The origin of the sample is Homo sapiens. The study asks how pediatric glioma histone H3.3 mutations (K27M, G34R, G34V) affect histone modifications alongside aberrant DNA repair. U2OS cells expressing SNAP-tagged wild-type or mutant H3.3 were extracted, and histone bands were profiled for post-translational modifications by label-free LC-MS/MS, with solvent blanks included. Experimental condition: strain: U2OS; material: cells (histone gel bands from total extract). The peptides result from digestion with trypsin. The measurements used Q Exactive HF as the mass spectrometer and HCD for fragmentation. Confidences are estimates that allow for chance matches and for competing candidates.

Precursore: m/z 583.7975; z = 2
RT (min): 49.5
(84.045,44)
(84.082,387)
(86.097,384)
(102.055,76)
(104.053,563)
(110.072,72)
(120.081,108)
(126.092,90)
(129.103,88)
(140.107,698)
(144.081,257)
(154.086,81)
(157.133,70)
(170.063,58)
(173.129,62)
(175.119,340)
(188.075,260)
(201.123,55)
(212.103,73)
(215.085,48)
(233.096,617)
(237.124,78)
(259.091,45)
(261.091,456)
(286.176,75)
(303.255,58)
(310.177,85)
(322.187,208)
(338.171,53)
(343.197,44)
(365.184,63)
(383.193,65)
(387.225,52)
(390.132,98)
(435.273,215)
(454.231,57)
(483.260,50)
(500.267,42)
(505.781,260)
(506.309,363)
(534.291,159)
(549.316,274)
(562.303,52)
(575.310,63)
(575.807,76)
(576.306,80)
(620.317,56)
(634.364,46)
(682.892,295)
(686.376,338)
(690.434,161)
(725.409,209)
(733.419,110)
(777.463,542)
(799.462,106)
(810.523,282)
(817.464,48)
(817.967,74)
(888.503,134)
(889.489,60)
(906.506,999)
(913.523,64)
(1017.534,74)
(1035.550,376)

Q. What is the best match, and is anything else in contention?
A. MEESK[+56.0262]ALFR, probability 90%

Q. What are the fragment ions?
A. 175.119 -> y1, 322.187 -> y2, 435.273 -> y3, 506.309 -> y4, 690.434 -> y5, 777.463 -> y6, 906.506 -> y7, 1035.550 -> y8, 261.091 -> b2, 390.132 -> b3, 888.503 -> y7-H2O, 1017.534 -> y8-H2O, 233.096 -> a2, 259.091 -> EE internal, 343.197 -> SK[+56.0262]A internal, 84.045 -> imm E-H2O, 86.097 -> imm L/I, 102.055 -> imm E, 104.053 -> imm M, 120.081 -> imm F

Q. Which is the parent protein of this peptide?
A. Guanine nucleotide-binding protein subunit alpha-11 (GNA11, P29992), residues 248 to 256; number of other genes with the same peptide: 1.

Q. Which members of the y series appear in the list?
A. y1, y2, y3, y4, y5, y6, y7 and y8.

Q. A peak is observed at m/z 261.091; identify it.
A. Peak at m/z 261.091, assigned b2: the first 2 residues (ME), charge 1+.

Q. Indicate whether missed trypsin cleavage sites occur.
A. Zero.